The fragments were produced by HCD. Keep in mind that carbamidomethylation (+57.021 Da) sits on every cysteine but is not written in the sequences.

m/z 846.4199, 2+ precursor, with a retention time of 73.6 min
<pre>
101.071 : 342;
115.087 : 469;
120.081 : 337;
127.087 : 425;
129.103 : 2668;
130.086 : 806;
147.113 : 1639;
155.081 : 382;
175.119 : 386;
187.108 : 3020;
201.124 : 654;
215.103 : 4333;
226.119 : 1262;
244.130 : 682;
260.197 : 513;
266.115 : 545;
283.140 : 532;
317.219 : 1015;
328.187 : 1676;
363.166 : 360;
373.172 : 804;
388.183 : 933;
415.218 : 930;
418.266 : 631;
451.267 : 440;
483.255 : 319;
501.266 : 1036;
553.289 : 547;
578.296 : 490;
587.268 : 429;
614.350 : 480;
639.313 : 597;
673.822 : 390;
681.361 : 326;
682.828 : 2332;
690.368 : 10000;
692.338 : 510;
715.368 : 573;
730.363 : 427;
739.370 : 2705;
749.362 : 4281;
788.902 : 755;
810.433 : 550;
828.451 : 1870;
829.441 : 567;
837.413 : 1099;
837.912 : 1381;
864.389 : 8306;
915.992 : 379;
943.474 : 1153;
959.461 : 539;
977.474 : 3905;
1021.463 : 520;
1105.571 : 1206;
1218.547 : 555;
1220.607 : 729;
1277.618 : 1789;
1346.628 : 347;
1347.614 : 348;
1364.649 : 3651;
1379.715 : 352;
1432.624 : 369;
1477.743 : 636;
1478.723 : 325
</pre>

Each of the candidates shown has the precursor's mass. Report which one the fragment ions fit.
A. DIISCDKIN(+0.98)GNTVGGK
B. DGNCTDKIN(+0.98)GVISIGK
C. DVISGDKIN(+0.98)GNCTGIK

C - DVISGDKIN(+0.98)GNCTGIK.

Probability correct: 99%
Marked peaks: 147.113 [y1], 260.197 [y2], 317.219 [y3], 418.266 [y4], 578.296 [y5], 692.338 [y6], 749.362 [y7], 864.389 [y8], 977.474 [y9], 1105.571 [y10], 553.289 [y10²⁺], 1277.618 [y12], 639.313 [y12²⁺], 1364.649 [y13], 682.828 [y13²⁺], 1477.743 [y14], 739.370 [y14²⁺], 788.902 [y15²⁺], 215.103 [b2], 328.187 [b3], 415.218 [b4], 587.268 [b6], 715.368 [b7], 828.451 [b8], 943.474 [b9], 129.103 [y1-H2O], 130.086 [y1-NH3], 959.461 [y9-H2O], 1346.628 [y13-H2O], 1347.614 [y13-NH3], 673.822 [y13-H2O²⁺], 730.363 [y14-H2O²⁺], 810.433 [b8-H2O], 187.108 [a2], 837.413 [precursor-H2O²⁺], 837.912 [precursor-NH3²⁺], 201.124 [IS internal], 244.130 [DK internal], 373.172 [ISGD internal], 388.183 [SGDK internal]